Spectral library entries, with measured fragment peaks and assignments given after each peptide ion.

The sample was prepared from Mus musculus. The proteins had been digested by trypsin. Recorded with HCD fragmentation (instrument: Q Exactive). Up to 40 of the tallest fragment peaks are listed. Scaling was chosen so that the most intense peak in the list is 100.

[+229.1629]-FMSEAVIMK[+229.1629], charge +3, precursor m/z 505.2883
102.06 11 imm(E)
104.05 9 imm(M)
110.07 12
120.08 27 imm(F)
136.08 4
169.13 8
185.16 6
199.07 5
207.11 6
217.14 7
230.17 62 whole tag
248.18 13
349.24 5 a(1)
376.28 100 y(1)
377.24 15 b(1)
439.71 32
487.31 11
507.32 92 y(2)
508.28 18 b(2)
523.34 10
577.30 10 b(3)-H2O
595.31 18 b(3)
606.27 43
610.38 12
620.40 39 y(3)
681.41 7
696.36 18 a(4)
706.34 6 b(4)-H2O
719.36 18
724.35 87 b(4)
767.39 12 a(5)
795.39 74 b(5)
851.32 6
852.32 8
854.33 6
855.33 9
866.46 7 a(6)
894.46 16 b(6)
1030.80 5
1033.22 4
Estimated confidence: very strong, 99%

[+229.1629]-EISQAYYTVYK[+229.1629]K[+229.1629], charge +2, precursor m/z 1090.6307
110.07 5
138.05 100
144.07 6
168.07 26
186.08 11
204.09 24
230.07 5
230.17 56 whole tag
248.18 9
331.22 11 a(1)
359.21 33 b(1)
376.27 20 y(1)
444.30 8 a(2)
472.30 16 b(2)
559.33 11 b(3)
574.34 6
576.36 6
602.33 7
659.39 7 a(4)
685.37 6
687.39 16 b(4)
733.53 11 y(2)
758.42 16 b(5)
784.44 6
896.59 18 y(3)
921.48 13 b(6)
995.66 5 y(4)
1034.13 5
1058.58 11
1096.71 9 y(5)
1185.59 6 b(8)
1232.65 7
1233.66 9
1259.77 9 y(6)
1422.84 8 y(7)
1493.87 6 y(8)
1708.96 7 y(10)
1831.75 6
1839.36 5
2023.14 9
Estimated confidence: very strong, 99%

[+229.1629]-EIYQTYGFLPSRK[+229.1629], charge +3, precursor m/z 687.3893
101.07 7 imm(Q)
102.06 6 imm(E)
110.07 30
120.08 34 imm(F)
136.08 44 imm(Y)
173.15 7
175.12 10
176.16 5
181.10 7
185.09 6 internal PS
188.16 5
230.17 100 whole tag
248.18 29
329.24 10
331.22 10 a(1)
350.22 9 y(4)-NH3²⁺
358.73 5 y(4)²⁺
359.21 24 b(1)
376.28 52 y(1)
444.30 5 a(2)
472.30 16 b(2)
505.32 5
586.34 5
602.38 6 y(3)-NH3
635.36 14 b(3)
699.43 23 y(4)-NH3
716.46 11 y(4)
763.42 12 b(4)
794.94 6 y(11)²⁺
795.44 7 y(11)²⁺ iso1
851.97 9
852.45 6
864.47 9 b(5)
952.02 9
952.52 12
953.52 18
1033.63 7 y(7)
1084.55 10 b(7)
1232.63 5
1298.74 5
Estimated confidence: very strong, 99%

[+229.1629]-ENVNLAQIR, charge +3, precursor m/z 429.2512
101.07 13 imm(Q)
110.07 15
112.09 10 imm(R-NH3)
120.08 14
158.09 20 y(1)-NH3
175.12 58 y(1)
200.10 9 internal AQ
230.17 47 whole tag
248.18 14
255.15 9
264.15 8
271.18 10 y(2)-NH3
272.13 8
288.20 11 y(2)
315.26 7
331.22 6 a(1)
343.25 16
359.03 11
359.21 23 b(1)
376.28 16
381.22 6
396.26 6
399.23 8 y(3)-NH3
416.26 27 y(3)
424.25 16
445.26 13 a(2)
456.34 31
473.26 100 b(2)
487.30 37 y(4)
489.36 9
515.33 7
544.33 17 a(3)
569.42 13
572.32 24 b(3)
600.38 18 y(5)
686.37 19 b(4)
700.45 15
702.46 13
703.46 13
714.43 8 y(6)
Estimated confidence: very strong, 99%